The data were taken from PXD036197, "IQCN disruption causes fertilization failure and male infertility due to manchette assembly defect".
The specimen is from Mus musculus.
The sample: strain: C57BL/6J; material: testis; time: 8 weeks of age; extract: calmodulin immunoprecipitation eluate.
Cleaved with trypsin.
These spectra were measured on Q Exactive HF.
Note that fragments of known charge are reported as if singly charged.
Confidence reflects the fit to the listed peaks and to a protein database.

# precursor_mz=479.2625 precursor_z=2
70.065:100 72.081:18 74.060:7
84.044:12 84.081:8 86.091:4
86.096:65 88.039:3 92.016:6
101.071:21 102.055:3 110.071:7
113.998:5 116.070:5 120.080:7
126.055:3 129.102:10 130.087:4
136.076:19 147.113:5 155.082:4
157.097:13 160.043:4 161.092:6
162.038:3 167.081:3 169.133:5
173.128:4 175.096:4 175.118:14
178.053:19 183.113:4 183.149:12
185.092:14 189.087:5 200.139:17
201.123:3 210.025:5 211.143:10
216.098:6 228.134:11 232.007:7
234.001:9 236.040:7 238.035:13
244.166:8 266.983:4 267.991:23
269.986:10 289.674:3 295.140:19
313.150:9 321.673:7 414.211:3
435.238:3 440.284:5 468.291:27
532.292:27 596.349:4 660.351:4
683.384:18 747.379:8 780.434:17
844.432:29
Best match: IPSQPLM[Oxidation]R (high, 99%)
Modifications: oxidation on M7
Monoisotopic mass: 956.5113 Da
Precursor error: -0.9 ppm
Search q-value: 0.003
Protein match: Acrosomal protein KIAA1210 (Kiaa1210, E9Q0C6)
Location: 1054-1061
Stretches of unproven order: L6-M7
Matched peaks: Imm-P 70.065 | Imm-L/I 86.096 | y7 844.432 | y4 532.292 | y4-CH4SO 468.291 | Imm-Q 101.071 | internal PSQ-H2O 295.140 | y6-CH4SO 683.384 | y7-CH4SO 780.434 | y1 175.118 | a2 183.149 | Imm-Q-NH3 84.044 | b2 211.143 | internal PSQ 313.150 | y6 747.379 | y5 660.351 | y5-CH4SO 596.349 | y3 435.238 | y7-NH3²⁺ 414.211